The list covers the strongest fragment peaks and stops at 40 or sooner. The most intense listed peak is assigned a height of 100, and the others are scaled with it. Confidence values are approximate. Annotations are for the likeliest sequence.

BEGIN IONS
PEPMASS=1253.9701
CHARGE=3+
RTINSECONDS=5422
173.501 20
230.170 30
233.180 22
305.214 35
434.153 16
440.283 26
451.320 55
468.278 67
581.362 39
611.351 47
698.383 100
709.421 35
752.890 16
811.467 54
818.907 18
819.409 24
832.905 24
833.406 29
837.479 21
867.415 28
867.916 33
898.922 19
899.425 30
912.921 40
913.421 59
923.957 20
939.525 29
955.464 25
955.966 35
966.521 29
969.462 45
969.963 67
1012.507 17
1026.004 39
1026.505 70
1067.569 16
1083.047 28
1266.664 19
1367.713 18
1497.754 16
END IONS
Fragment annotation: 451.320 y1+ +K[TMTpro] | 611.351 y2+ +C[Carbamidomethyl] | 698.383 y3+ +S | 811.467 y4+ +L | 939.525 y5+ +Q | 1497.754 y10+ | 468.278 b1+ +[TMTpro]-Y | 581.362 b2+ +L | 709.421 b3+ +Q | 837.479 b4+ +Q | 966.521 b5+ +E | 1067.569 b6+ +T | 1266.664 b8+ +QA | 1367.713 b9+ +T | 752.890 b10++ +H | 832.905 b11++ +C[Carbamidomethyl] | 912.921 b12++ +C[Carbamidomethyl] | 969.462 b13++ +L | 1026.004 b14++ +L | 440.283 a1+ | 434.153 internal C[Carbamidomethyl]C[Carbamidomethyl]L | 305.214 tag ion | 833.406 b11++ M+1 | 913.421 b12++ M+1 | 969.963 b13++ M+1 | 1026.505 b14++ M+1
Leading candidate: [TMTpro]-YLQQETQATHC[Carbamidomethyl]C[Carbamidomethyl]LLLVSEDNLQLSC[Carbamidomethyl]K[TMTpro] [firm]
Modified residues: a TMTpro tag on the N-terminus, carbamidomethylation on C11, carbamidomethylation on C12, carbamidomethylation on C25 and a TMTpro tag on K26; Monoisotopic mass: 3758.8927 Da; Error: -1.1 ppm; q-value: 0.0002; Species: Rattus norvegicus; Observed mass: 3758.888 Da

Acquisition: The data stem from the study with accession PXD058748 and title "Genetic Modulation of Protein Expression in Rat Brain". The sample originates from Rattus norvegicus. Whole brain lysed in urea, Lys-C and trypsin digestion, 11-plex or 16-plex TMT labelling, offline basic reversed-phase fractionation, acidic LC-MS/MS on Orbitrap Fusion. Sample details: material: whole brain. The protein sample was treated with trypsin for digestion. Note that the data were acquired on Orbitrap Fusion with HCD fragmentation.